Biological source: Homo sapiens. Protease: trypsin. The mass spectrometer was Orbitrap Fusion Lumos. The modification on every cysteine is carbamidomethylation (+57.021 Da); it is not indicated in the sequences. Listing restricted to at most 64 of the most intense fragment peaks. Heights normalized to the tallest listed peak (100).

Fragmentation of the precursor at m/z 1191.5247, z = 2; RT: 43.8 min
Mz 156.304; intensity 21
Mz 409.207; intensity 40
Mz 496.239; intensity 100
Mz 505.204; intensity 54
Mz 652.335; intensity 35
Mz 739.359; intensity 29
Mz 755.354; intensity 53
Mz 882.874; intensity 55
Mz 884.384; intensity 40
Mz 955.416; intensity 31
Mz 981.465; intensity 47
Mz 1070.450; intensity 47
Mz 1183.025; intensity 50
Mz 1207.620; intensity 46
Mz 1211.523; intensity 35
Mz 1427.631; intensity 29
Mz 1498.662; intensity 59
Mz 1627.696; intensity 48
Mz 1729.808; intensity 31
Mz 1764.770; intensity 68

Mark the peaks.
409.207 (y3), 496.239 (y4), 652.335 (y6), 739.359 (y7), 981.465 (y9), 1427.631 (y13), 1498.662 (y14), 1627.696 (y15), 1764.770 (y16), 882.874 (y16(2+)), 505.204 (b4), 755.354 (b6), 884.384 (b7), 955.416 (b8), 1070.450 (b9), 1183.025 (precursor-17(2+))

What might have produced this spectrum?
#1 FDNQIHEADTTENQSGVSFDK	very strong

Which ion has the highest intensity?
The signal at m/z 496.239 is annotated y4: the last 4 residues (SFDK), charge 1+.

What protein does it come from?
Sodium/potassium-transporting ATPase subunit alpha-1 (ATP1A1, P05023), residues 393 to 413.

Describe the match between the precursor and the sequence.
The theoretical m/z is 1191.5277, which gives an error of -2.5 ppm.

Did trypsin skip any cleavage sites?
Zero.